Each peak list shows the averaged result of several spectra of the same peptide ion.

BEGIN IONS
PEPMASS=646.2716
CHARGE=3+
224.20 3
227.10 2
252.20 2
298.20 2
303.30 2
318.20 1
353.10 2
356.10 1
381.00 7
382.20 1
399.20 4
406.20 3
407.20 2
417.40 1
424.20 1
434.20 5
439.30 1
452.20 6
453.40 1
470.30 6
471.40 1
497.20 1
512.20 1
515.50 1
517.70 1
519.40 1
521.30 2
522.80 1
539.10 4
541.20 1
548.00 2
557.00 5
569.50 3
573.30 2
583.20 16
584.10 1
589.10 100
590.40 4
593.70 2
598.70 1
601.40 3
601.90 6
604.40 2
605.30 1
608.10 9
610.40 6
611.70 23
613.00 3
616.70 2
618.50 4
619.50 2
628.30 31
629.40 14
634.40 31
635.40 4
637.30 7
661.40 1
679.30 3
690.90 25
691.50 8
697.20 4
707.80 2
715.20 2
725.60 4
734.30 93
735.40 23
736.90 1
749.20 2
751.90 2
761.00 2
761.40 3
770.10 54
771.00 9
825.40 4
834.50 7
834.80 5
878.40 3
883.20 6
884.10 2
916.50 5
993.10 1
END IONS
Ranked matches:
* DGPEASSAGATDEDDSERK (confidence 99%)
Elemental formula: C74H117N23O38
Peak identities:
y2: 303.30
b4: 399.20
b5-H2O: 452.20
b5-H2O iso1: 453.40
b5: 470.30
b5 iso1: 471.40
y10(2+) or y17-H2O(3+): 583.20
y17(3+): 589.10
y18(3+): 608.10
y11(2+): 611.70
y5: 634.40
y5 iso1: 635.40
y13(2+): 690.90
y14(2+): 734.30
y15(2+): 770.10
y16(2+): 834.50
y7: 878.40
y17(2+): 883.20

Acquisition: Material from Schizosaccharomyces pombe was analysed. Fragmentation type: CID. Expect fragment mass errors of up to 0.5 m/z.